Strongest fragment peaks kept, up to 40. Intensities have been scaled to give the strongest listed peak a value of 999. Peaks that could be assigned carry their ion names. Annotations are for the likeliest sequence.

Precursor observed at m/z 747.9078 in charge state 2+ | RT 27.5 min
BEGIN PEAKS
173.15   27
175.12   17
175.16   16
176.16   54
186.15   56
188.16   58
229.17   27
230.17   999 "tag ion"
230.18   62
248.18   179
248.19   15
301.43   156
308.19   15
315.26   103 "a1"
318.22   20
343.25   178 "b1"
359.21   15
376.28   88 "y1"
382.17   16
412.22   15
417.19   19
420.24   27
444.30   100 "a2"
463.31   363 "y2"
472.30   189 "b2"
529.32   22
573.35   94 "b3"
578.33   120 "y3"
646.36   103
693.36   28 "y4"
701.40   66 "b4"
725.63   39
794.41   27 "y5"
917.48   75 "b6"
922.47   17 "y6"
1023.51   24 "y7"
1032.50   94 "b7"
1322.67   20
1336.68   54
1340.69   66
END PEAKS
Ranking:
1. [TMT6plex]-LETQTDDSK[TMT6plex] - confident
PTMs: a TMT 6/10/11-plex tag on the N-terminus and a TMT 6/10/11-plex tag on K9
Chemical formula: C57[13C]8H109N13[15N]2O24
Mass error: +2.1 ppm
Share of listed intensity explained: 70%
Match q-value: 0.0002
Precursor neutral mass: 1493.801 Da

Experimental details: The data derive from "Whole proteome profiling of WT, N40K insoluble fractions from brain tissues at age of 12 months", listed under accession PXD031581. Material from Mus musculus was analysed. Conditions of this sample: run type: fraction series; material: hippocampus; time: 12 months of age; extract: RIPA-insoluble fraction (8 M urea, 2% SDS); tmt mix: wild type and N40K transgenic; fraction: 28. Protease for the digest: trypsin. Fragment spectra were generated by HCD and measured on Q Exactive HF.